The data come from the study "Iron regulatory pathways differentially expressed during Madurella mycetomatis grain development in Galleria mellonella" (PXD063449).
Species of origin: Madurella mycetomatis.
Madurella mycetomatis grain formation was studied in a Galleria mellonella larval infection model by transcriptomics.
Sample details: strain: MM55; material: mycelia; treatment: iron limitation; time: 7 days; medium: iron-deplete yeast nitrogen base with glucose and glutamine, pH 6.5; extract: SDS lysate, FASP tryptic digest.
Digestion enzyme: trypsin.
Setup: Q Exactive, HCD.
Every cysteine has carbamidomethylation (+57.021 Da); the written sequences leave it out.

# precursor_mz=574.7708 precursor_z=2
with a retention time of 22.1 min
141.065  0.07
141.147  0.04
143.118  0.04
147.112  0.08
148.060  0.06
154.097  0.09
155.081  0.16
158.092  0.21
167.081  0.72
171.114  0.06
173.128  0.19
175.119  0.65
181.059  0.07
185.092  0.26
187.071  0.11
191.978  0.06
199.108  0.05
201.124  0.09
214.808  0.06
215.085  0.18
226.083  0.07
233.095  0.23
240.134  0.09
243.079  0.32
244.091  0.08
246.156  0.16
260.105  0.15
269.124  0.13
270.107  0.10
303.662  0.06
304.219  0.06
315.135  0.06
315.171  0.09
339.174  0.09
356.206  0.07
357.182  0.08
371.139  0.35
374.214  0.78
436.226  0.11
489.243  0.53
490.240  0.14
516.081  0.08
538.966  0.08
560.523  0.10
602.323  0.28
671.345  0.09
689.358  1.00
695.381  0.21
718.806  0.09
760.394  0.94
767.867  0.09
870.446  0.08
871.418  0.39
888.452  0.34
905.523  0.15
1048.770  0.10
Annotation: 689.358 = y6, 760.394 = y7, 374.214 = y3, 175.119 = y1, 489.243 = y4, 871.418 = y8-NH3, 371.139 = b3-H2O, 888.452 = y8, 243.079 = b2-H2O, 602.323 = y5, 233.095 = a2, 158.092 = y1-NH3, 173.128 = int SL-CO, 246.156 = y2, 260.105 = int MQ, 671.345 = y6-H2O, 201.124 = int SL, 870.446 = y8-H2O, 244.091 = int DQ, 356.206 = y3-H2O
Proposed peptides:
1. EMQASLDQAR (high)
Chemical formula: C45H77N15O18S; Precursor mass error: -1.8 ppm; Share of listed intensity explained: 63%; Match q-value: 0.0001; Residues whose order the peaks leave open: E1-M2